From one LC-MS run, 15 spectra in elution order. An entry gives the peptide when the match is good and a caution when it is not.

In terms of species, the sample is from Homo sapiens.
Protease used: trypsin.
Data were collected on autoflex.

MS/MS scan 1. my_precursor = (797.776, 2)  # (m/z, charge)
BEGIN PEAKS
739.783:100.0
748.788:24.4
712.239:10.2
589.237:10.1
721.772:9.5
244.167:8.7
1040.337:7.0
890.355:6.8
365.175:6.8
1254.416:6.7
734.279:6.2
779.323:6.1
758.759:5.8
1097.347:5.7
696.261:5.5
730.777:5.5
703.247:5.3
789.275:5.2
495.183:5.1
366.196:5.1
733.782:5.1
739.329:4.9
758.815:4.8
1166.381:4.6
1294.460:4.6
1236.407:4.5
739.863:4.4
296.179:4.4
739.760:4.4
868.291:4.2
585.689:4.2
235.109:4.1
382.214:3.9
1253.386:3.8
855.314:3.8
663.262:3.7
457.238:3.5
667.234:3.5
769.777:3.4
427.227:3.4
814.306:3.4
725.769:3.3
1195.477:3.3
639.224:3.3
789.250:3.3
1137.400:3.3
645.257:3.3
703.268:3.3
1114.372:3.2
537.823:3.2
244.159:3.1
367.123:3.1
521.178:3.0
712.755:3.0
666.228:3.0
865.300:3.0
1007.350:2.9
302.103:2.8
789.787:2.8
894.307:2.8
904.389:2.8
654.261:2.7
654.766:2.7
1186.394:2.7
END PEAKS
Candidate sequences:
- [Acetyl]-AS[Phospho]ASQGADDDGS[Phospho]RR (0.35)
- [Acetyl]-ASAS[Phospho]QGADDDGS[Phospho]RR (0.25)
The site of the modification is ambiguous.
Peak assignments, assuming the first: parent-H3PO4++ 748.79; parent-NH3++ 789.28; b10+ 1040.34; b11+ 1097.35; b12-H3PO4+ 1166.38

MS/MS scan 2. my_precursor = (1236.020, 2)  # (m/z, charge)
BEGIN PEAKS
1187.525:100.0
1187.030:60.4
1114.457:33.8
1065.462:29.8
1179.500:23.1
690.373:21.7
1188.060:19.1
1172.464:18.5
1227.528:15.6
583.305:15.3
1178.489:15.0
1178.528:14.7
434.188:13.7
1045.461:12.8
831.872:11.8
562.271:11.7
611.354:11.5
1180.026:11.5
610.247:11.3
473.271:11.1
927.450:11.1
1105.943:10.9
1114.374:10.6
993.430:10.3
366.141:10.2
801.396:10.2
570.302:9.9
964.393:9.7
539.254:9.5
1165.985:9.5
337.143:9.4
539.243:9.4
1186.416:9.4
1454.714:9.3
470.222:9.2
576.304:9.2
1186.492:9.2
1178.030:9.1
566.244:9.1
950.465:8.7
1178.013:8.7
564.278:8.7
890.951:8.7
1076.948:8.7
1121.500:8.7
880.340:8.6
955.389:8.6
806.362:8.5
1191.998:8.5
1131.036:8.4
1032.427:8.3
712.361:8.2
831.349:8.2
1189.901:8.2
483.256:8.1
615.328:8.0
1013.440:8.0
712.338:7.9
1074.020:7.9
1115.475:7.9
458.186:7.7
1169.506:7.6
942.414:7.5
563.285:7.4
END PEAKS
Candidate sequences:
- DKPEIEDVGS[Phospho]DEEEEKKDGDK (0.90)
Peak assignments: y4+ 434.19; b4+ 470.22; b5+ 583.31; y6+ 690.37; b6+ 712.36; y7-H2O+ 801.40; y15-H3PO4++ 831.35; y15++ 880.34; b16++ 955.39; y19-H3PO4++ 1065.46; b18++ 1076.95; y19-NH3++ 1105.94; y19++ 1114.46; y20-H2O++ 1169.51; y20++ 1178.49; parent-H3PO4++ 1187.03; parent-H3PO4++ isotope 1187.53; parent-NH3++ 1227.53

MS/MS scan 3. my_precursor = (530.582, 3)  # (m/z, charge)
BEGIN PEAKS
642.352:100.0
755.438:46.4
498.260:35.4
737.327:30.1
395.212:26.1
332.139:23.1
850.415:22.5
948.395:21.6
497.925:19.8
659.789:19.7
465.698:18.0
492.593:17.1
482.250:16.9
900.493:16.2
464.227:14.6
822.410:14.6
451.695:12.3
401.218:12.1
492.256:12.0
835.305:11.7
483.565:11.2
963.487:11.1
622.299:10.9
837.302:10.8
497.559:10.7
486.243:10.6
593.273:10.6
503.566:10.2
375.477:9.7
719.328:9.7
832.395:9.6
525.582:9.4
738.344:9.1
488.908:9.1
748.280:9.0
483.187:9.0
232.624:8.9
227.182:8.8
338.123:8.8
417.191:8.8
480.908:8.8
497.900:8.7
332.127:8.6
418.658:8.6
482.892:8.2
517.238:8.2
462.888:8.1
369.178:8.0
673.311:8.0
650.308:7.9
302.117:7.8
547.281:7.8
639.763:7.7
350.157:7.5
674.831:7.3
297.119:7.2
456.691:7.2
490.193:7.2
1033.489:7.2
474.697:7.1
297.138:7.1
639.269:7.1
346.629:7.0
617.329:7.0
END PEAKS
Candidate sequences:
- RTHS[Phospho]EGSLLQEPR (0.95)
Peak assignments: b4-H3PO4++ 232.62; b5-H3PO4++ 297.14; b3+ 395.21; y3+ 401.22; b4-H3PO4+ 464.23; b8-H2O++ 465.70; b8++ 474.70; b9-H3PO4++ 482.25; parent-H3PO4+++ 497.93; parent-H3PO4+++ isotope 498.26; b5-H3PO4+ 593.27; y5+ 642.35; b6-H3PO4+ 650.31; b11++ 659.79; b7-H3PO4+ 737.33; b6+ 748.28; y6+ 755.44; b7+ 835.31; b8-H3PO4+ 850.42; b8+ 948.40; b9-H3PO4+ 963.49

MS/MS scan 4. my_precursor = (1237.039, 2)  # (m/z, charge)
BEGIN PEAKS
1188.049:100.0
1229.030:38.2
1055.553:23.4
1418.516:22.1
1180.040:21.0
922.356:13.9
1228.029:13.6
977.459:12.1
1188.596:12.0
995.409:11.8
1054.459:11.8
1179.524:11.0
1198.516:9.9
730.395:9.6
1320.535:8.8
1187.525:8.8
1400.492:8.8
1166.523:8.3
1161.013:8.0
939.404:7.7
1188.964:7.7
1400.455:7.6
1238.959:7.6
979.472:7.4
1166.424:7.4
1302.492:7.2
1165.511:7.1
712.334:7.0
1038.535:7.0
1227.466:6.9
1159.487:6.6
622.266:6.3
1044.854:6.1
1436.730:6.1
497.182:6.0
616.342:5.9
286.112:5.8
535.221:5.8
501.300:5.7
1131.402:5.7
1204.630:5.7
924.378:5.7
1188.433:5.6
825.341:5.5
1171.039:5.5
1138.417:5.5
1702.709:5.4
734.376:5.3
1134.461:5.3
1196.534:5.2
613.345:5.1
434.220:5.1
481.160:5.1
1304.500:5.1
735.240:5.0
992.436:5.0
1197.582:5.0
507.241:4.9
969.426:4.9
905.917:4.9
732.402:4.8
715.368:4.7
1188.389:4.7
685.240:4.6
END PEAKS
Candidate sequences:
- SLAPDRS[Phospho]DDEHDPLDNTSRPR (0.65)
- S[Phospho]LAPDRSDDEHDPLDNTSRPR (0.25)
The site of the modification is ambiguous.
Peak assignments, assuming the first: y5+ 616.34; y6+ 730.40; y14-NH3++ 825.34; b8+ 922.36; b9-H3PO4+ 939.40; y16++ 995.41; y9-NH3+ 1038.54; y9+ 1055.55; b10+ 1166.42; parent-H3PO4++ 1188.05; parent-H2O++ 1228.03; b12-H3PO4+ 1320.54; b12-H2O+ 1400.49; b12+ 1418.52

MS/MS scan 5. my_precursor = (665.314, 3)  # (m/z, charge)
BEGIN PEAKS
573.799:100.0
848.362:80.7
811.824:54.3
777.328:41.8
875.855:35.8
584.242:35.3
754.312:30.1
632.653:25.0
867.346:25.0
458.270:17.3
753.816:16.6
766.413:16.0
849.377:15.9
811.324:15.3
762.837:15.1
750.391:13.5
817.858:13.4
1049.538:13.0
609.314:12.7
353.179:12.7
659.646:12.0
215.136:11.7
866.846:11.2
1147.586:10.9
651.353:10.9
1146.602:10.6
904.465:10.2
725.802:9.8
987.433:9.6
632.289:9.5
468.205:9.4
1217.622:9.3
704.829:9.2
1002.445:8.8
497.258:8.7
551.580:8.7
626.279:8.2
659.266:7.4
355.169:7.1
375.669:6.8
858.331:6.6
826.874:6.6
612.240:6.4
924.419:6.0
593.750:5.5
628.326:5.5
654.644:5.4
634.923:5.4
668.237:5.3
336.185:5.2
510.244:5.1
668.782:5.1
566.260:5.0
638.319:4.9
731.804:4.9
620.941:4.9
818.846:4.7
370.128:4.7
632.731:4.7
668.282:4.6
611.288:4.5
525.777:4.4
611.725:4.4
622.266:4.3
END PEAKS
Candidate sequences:
- RES[Phospho]GPGIAPGPEPHGLTNK (0.90)
Peak assignments: internal-LT 215.14; b3-H3PO4+ 355.17; b6-H3PO4+ 566.26; y11++ 573.80; y12++ 609.31; parent-H3PO4+++ 632.65; y6-H2O+ 651.35; parent-NH3+++ 659.65; b8-H3PO4+ 750.39; y7+ 766.41; b7+ 777.33; b8+ 848.36; b10-H3PO4+ 904.47; b18++ 924.42; b10+ 1002.45; y10+ 1049.54; y11+ 1146.60; y12+ 1217.62

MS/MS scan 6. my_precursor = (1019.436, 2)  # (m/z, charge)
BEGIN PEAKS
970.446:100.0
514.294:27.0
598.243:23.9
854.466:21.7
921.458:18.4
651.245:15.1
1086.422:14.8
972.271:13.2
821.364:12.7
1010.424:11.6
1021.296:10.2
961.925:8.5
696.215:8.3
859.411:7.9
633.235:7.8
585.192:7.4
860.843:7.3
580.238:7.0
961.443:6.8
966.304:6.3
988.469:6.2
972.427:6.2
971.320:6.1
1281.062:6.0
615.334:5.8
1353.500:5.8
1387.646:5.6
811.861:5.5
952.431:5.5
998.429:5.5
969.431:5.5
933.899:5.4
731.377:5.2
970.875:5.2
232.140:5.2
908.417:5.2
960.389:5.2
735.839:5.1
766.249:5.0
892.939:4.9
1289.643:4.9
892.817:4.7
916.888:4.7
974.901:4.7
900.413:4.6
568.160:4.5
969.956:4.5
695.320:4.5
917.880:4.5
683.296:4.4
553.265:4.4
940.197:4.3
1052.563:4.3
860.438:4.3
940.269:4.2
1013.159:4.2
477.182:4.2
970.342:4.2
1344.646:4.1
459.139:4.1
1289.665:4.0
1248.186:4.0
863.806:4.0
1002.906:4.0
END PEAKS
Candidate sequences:
- GNKS[Phospho]PSPPDGS[Phospho]PAATPEIR (0.60)
- GNKSPS[Phospho]PPDGS[Phospho]PAATPEIR (0.30)
The site of the modification is ambiguous.
Peak assignments, assuming the first: y4+ 514.29; b6-H3PO4+ 553.27; b6-H2O+ 633.24; b6+ 651.25; y8+ 854.47; y16-H2O++ 860.84; y17++ 933.90; parent-H3PO4++ 970.45; parent-H2O++ 1010.42; b11-H3PO4+ 1086.42; y13-H3PO4+ 1289.64

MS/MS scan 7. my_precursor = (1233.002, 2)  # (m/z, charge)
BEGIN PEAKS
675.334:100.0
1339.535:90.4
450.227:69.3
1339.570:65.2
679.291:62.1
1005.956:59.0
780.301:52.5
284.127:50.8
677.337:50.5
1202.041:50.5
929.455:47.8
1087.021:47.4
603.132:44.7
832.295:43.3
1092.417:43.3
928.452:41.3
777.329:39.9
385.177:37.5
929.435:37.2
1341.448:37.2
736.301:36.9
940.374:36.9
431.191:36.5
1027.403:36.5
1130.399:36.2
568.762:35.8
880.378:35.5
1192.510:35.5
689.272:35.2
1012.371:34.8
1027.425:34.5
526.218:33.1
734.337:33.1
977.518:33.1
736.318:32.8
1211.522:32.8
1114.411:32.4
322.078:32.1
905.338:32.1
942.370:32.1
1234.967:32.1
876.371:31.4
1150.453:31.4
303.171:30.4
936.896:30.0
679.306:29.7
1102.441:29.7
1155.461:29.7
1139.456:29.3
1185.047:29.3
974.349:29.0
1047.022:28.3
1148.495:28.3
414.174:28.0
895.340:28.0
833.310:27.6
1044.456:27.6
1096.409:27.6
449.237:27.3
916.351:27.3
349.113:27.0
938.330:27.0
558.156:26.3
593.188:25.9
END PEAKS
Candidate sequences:
- YLAEDSNM[Oxidation]SVPSEPSS[Phospho]PQSSTR (0.65)
- YLAEDSNM[Oxidation]SVPSEPS[Phospho]SPQSSTR (0.25)
The site of the modification is ambiguous.
Peak assignments, assuming the first: y4+ 450.23; y6+ 675.33; b6+ 679.29; b8-CH4SO+ 876.37; y9-H3PO4+ 928.45; y9-H3PO4+ isotope 929.46; b8+ 940.37; b9+ 1027.40; y10+ 1155.46; y12+ 1339.57

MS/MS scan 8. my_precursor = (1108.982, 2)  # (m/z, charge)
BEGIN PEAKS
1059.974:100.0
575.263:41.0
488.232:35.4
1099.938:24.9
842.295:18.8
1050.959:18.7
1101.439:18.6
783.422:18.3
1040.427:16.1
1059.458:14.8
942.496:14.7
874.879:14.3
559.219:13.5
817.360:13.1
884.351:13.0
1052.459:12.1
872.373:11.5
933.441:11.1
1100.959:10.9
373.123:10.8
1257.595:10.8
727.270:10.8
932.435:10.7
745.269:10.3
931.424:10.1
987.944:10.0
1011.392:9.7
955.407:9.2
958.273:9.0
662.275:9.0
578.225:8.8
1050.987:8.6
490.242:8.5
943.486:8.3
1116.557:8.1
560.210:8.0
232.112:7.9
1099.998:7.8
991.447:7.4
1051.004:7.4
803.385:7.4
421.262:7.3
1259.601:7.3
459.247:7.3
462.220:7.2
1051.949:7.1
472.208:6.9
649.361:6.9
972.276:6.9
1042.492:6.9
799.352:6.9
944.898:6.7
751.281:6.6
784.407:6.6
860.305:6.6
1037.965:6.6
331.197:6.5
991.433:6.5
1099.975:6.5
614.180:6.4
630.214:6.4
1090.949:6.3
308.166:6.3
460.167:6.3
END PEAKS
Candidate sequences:
- GHLLLDSDERPS[Phospho]PEEEEGK (0.60)
- GHLLLDS[Phospho]DERPSPEEEEGK (0.30)
The site of the modification is ambiguous.
Peak assignments, assuming the first: b3+ 308.17; b4+ 421.26; y4+ 462.22; b6+ 649.36; y7-H2O+ 799.35; y7+ 817.36; y16++ 955.41; parent-H2O++ 1099.98

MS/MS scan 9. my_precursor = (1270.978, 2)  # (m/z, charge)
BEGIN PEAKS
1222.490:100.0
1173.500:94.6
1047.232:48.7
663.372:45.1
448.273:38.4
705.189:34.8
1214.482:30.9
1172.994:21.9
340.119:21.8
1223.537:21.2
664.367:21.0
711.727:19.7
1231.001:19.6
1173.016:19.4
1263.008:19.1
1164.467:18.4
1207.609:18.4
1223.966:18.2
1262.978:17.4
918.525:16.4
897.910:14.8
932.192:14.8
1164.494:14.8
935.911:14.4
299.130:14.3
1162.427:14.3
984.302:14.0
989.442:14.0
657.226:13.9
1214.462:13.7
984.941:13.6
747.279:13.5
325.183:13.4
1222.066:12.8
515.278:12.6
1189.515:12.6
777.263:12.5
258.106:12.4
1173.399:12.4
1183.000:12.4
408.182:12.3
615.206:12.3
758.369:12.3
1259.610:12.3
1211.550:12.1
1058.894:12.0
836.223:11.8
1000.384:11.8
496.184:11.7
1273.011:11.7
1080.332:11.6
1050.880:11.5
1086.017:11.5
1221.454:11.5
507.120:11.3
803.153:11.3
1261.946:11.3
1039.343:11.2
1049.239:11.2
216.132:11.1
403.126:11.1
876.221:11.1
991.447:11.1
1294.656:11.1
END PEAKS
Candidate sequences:
- DSHS[Phospho]S[Phospho]EEDEASSQTDLSQTISK (0.75)
- DS[Phospho]HSS[Phospho]EEDEASSQTDLSQTISK (0.15)
The site of the modification is ambiguous.
Peak assignments, assuming the first: y2-H2O+ 216.13; b3+ 340.12; y4+ 448.27; b4+ 507.12; y6+ 663.37; b6-H3PO4+ 705.19; b6+ 803.15; b7+ 932.19; b8+ 1047.23; y21-H3PO4++ 1164.47; y11+ 1207.61; parent-H2O++ 1261.95; y12+ 1294.66

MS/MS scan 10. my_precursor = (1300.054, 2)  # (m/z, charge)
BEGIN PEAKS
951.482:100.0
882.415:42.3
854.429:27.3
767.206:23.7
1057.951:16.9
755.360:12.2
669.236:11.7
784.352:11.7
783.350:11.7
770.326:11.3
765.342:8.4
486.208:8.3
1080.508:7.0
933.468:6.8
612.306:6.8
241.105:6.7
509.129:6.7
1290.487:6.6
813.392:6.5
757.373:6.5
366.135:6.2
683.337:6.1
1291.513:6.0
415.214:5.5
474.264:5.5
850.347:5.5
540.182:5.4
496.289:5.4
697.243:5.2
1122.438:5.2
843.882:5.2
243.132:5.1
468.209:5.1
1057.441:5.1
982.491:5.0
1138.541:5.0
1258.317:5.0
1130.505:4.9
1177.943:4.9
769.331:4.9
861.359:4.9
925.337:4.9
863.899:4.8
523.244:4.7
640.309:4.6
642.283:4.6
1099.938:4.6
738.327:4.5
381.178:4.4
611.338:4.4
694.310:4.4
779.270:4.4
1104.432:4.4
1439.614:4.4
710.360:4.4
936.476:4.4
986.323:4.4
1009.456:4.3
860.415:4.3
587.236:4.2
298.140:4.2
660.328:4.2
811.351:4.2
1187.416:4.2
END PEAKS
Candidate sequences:
- ELAGDPEAVPES[Phospho]DEEPPPGEQAQK (0.90)
Peak assignments: b2+ 243.13; internal-PEA 298.14; b5-H2O+ 468.21; y4+ 474.26; y6+ 660.33; y7+ 757.37; b8-H2O+ 765.34; internal-PES[Phospho]DEE 767.21; b8+ 783.35; b8+ isotope 784.35; y15-H2O++ 850.35; y8+ 854.43; b9+ 882.42; y9-H2O+ 933.47; y9+ 951.48; y19++ 1057.44

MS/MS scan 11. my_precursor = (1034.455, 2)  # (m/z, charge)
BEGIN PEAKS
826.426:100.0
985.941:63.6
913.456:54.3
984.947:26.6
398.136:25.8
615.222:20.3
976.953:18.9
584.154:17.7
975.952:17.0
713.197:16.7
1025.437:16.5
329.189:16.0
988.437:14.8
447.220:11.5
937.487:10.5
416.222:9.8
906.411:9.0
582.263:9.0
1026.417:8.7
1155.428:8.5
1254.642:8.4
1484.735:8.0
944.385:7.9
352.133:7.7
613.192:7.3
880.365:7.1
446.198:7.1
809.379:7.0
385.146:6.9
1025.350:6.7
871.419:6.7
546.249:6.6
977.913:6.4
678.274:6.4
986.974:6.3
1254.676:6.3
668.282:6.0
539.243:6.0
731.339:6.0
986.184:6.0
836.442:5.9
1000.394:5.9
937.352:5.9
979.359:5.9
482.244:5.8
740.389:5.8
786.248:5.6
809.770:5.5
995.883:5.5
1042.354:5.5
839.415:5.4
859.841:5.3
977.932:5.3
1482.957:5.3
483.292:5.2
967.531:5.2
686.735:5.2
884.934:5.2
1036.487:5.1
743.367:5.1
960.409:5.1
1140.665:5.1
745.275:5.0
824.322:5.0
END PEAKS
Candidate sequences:
- T[Phospho]ESGEETDLISPPQEEVK (0.50)
- TES[Phospho]GEETDLISPPQEEVK (0.35)
The site of the modification is ambiguous.
Peak assignments, assuming the first: b5+ 584.15; b6-H3PO4+ 615.22; b6+ 713.20; y7+ 826.43; y8+ 913.46; b9-H3PO4+ 944.39; parent-H2O++ 1025.44; b9+ 1042.35; b10+ 1155.43; y11+ 1254.64; y13+ 1484.74

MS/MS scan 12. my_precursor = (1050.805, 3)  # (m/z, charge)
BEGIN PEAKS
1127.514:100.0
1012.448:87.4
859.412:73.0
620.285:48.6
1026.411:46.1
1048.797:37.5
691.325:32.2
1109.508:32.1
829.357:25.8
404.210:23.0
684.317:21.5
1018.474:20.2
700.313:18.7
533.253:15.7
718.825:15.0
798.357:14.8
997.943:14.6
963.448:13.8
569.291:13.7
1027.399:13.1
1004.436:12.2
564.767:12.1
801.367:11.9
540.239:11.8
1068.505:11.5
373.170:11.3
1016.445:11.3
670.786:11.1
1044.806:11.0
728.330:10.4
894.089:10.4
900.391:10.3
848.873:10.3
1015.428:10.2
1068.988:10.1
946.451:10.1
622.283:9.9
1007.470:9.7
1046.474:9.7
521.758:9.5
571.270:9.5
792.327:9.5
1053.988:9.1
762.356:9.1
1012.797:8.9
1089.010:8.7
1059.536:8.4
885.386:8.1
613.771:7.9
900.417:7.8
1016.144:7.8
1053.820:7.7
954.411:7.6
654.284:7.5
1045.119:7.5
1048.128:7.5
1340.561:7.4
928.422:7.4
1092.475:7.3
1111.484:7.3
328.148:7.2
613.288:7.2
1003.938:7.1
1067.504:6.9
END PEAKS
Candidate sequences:
- VEGSPTEEANLPTELQDNSLS[Phospho]PAASEAGEK (0.75)
- VEGSPTEEANLPTELQDNS[Phospho]LSPAASEAGEK (0.25)
The site of the modification is ambiguous.
Peak assignments, assuming the first: internal-PTE 328.15; b4+ 373.17; y4+ 404.21; y5+ 533.25; internal-PTELQ 569.29; b6+ 571.27; y12++ 613.77; y6+ 620.29; y13++ 670.79; internal-PTELQD 684.32; y7+ 691.33; b7+ 700.31; y8+ 762.36; y15++ 792.33; b8+ 829.36; y16++ 848.87; y9+ 859.41; b9+ 900.39; y10-H3PO4+ 928.42; y19-H3PO4++ 963.45; y19-NH3++ 1003.94; y19-NH3++ isotope 1004.44; y19++ 1012.45; y10+ 1026.41; parent-H2O+++ 1044.81; parent-NH3+++ 1045.12; y20++ 1068.99; b11-H2O+ 1109.51; b11+ 1127.51; y13+ 1340.56

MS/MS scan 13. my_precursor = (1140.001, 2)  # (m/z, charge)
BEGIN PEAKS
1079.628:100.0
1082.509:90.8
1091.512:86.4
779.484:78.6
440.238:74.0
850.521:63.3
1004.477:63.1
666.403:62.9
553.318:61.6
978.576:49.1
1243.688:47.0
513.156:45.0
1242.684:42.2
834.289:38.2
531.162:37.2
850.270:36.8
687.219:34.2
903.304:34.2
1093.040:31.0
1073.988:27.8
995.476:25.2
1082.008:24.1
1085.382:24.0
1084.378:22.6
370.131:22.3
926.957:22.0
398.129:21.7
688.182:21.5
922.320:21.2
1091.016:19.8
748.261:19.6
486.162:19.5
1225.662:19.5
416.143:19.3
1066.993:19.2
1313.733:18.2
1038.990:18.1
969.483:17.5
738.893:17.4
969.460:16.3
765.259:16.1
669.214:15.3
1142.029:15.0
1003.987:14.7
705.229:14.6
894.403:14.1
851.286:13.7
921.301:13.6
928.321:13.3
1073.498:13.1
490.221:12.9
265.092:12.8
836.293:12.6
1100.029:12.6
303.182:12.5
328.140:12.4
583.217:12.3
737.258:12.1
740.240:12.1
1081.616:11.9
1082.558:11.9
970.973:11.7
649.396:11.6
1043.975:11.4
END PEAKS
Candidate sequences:
- SSS[Phospho]SGSDDYAYTQALLLHQR (0.40)
- S[Phospho]SSSGSDDYAYTQALLLHQR (0.25)
- SS[Phospho]SSGSDDYAYTQALLLHQR (0.15)
- SSSS[Phospho]GSDDYAYTQALLLHQR (0.10)
The site of the modification is ambiguous.
Peak assignments, assuming the first: y2+ 303.18; y3+ 440.24; y4+ 553.32; y5+ 666.40; b7+ 688.18; b8-H3PO4+ 705.23; y12++ 738.89; y6+ 779.48; y7+ 850.52; y17++ 969.48; y8+ 978.58; y18-H3PO4++ 1003.99; y18-H2O++ 1043.98; y9+ 1079.63; parent-H3PO4++ 1091.02; y10-NH3+ 1225.66; y10+ 1242.68; y10+ isotope 1243.69; y11+ 1313.73

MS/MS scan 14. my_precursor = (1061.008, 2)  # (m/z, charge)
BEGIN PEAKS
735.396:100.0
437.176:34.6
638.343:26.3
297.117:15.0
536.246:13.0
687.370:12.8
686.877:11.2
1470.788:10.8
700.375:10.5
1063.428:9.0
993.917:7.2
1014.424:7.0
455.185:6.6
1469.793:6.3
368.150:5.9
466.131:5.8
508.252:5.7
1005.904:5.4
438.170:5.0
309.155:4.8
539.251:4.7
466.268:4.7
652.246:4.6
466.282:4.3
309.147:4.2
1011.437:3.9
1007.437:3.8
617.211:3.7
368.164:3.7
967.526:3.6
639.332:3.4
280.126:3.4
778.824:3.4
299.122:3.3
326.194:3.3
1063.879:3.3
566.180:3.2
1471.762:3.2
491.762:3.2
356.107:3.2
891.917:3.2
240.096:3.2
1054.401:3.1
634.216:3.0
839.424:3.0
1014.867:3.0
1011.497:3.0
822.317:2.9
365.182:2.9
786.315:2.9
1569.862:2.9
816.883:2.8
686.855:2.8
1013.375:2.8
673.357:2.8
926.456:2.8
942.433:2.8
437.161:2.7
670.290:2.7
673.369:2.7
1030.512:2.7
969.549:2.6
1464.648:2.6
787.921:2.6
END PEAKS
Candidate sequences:
- [Acetyl]-S[Phospho]AGGASVPPPPNPAVSFPPPR (0.99)
Peak assignments: b3-H3PO4+ 240.10; b4-H3PO4+ 297.12; internal-PPN 309.16; b5-H3PO4+ 368.15; b6-H3PO4+ 455.19; b5+ 466.13; y4+ 466.28; b7-H2O+ 634.22; y12++ 638.34; b7+ 652.25; y13++ 686.88; y6+ 700.38; y14++ 735.40; y9+ 967.53; y14+ 1469.79; y14+ isotope 1470.79

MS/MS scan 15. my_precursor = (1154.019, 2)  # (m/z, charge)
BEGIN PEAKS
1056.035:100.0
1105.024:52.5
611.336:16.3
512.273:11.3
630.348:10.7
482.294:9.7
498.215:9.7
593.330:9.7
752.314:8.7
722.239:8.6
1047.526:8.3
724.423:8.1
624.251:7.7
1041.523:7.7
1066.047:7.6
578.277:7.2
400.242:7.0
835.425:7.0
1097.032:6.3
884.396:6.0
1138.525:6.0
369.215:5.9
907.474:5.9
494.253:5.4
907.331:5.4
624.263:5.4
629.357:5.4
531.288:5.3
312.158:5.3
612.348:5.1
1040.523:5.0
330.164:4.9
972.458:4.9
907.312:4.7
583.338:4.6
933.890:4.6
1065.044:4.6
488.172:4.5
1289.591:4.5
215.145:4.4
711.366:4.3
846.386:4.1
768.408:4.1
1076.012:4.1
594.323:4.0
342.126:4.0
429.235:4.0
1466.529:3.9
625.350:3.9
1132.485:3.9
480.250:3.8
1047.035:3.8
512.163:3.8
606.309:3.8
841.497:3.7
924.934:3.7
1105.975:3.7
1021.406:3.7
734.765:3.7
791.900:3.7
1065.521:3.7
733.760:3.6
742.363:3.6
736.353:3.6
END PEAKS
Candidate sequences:
- TVLESVLVDDSELGGAGS[Phospho]S[Phospho]RR (0.90)
Peak assignments: internal-LES 330.16; y3-H3PO4+ 400.24; internal-VLES 429.24; y3+ 498.22; b5-H2O+ 512.27; b6-H2O+ 611.34; y5-H3PO4+ 624.26; b6+ 629.36; y5+ 722.24; b7-H2O+ 724.42; y13++ 733.76; y7-H3PO4+ 752.31; b8+ 841.50; y8+ 907.31; parent-H3PO4++ 1105.02; y13+ 1466.53